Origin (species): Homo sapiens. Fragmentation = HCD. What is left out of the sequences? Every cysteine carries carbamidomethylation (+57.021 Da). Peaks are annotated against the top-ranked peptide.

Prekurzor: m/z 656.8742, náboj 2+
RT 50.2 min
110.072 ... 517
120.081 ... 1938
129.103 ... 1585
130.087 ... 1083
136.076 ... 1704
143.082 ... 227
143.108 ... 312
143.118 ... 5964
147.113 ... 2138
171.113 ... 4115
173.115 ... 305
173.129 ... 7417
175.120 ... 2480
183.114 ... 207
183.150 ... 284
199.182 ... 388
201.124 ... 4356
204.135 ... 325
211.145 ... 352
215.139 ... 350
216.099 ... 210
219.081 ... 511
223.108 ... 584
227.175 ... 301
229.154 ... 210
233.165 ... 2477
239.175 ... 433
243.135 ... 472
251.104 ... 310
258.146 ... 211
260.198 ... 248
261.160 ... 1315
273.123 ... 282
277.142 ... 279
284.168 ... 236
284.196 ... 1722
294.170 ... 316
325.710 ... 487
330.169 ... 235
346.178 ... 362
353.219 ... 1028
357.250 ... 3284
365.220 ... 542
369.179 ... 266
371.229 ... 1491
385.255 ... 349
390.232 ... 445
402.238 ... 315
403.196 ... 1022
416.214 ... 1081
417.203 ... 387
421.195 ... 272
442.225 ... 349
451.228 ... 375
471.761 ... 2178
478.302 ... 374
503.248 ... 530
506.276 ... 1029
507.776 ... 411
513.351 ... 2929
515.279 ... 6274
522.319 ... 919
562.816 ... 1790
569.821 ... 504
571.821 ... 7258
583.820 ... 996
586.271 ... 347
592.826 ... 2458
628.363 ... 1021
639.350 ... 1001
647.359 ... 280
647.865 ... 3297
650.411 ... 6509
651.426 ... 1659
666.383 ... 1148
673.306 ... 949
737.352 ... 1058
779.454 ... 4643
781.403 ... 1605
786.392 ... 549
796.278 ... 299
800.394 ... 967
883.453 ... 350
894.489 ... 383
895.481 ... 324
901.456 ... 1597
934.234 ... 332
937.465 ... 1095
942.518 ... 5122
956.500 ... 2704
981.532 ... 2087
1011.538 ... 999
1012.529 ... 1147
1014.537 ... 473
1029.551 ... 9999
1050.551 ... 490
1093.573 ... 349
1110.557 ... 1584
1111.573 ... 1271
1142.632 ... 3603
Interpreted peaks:
147.11 → y1 +K
260.20 → y2 +L
357.25 → y3 +P
513.35 → y4 +R
650.41 → y5 +H
325.71 → y5^2
779.45 → y6 +E
390.23 → y6^2
942.52 → y7 +Y
471.76 → y7^2
1029.55 → y8 +S
515.28 → y8^2
1142.63 → y9 +L
571.82 → y9^2
628.36 → y10^2 +I
171.11 → b2 +GI
284.20 → b3 +L
371.23 → b4 +S
800.39 → b7 +YEH
956.50 → b8 +R
583.82 → b10^2 +PL
129.10 → y1-18
130.09 → y1-17
1011.54 → y8-18
1012.53 → y8-17
506.28 → y8-18^2
562.82 → y9-18^2
353.22 → b4-18
143.12 → a2
647.87 → prec-18^2
173.13 → internal LS-28
183.11 → internal LS-18
183.15 → internal PL-28
199.18 → internal IL-28
201.12 → internal LS
211.15 → internal PL
223.11 → internal SY-28
227.18 → internal IL
251.10 → internal SY
294.17 → internal HR
586.27 → internal YEHR
110.07 → imm H
136.08 → imm Y
Sequence: GILSYEHRPLK
Estimated confidence: 0.99
Modified residues: none
Elemental formula: C60H97N17O16
Calculated monoisotopic mass: 1311.7299 Da
Precursor mass error: +3.0 ppm
Cleavages seen: 10 of 10
Source protein: Mediator of RNA polymerase II transcription subunit 12 (MED12, Q93074)
Protein positions: 5-15
Protein's organism: Homo sapiens
Precursor neutral mass: 1311.734 Da
Residues whose order the peaks leave open: none